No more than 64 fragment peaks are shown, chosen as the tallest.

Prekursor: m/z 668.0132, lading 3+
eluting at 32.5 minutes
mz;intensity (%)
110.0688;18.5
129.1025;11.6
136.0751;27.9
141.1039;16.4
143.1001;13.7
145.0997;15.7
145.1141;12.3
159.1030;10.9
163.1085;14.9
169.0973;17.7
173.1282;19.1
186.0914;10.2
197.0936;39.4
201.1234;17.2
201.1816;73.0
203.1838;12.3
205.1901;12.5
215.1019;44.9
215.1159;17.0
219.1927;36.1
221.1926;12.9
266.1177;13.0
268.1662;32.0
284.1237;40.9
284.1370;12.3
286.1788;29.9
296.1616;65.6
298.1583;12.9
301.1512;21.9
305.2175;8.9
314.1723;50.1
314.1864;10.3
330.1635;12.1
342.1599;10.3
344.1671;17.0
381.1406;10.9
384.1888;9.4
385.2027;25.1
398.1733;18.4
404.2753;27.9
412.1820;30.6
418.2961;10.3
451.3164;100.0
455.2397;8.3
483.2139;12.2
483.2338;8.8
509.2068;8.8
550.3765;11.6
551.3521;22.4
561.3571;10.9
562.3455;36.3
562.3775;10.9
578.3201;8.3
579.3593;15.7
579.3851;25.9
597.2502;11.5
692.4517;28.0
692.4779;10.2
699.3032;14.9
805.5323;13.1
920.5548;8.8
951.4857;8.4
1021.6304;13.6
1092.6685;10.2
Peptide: [Acetyl]-ATVANPADQATDLLQK[iTRAQ8plex]
Match probability: 99%
Modifications: acetylation on the N-terminus and an iTRAQ 8-plex tag on K16 | Calculated monoisotopic mass: 2001.0685 Da | Mass error: -25.3 ppm | Share of listed intensity explained: 47% | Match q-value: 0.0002 | Protein: YTH domain-containing family protein (Ahy_B03g063380, A0A444ZX60) | Order taken from the database: A1-T2, N5-Q9
Assignments: 197.09 b2-H2O, 215.10 b2, 284.12 PAD internal, 286.18 a3, 296.16 b3-H2O, 301.15 QAT internal, 314.17 b3, 330.16 TDL internal, 385.20 b4, 412.18 PADQ internal, 451.32 y1, 483.21 PADQA internal, 561.36 y2-H2O, 562.35 y2-NH3, 579.39 y2, 692.45 y3, 805.53 y4, 920.55 y5, 1021.63 y6, 1092.67 y7

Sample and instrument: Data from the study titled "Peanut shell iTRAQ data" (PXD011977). Organism: Arachis hypogaea. Conditions of this sample: run type: fraction series; material: shell; extract: high-pH reversed-phase peptide fraction; itraq channels: mixed treatment conditions. Digestion enzyme: trypsin. For these measurements the instrument was TripleTOF 5600.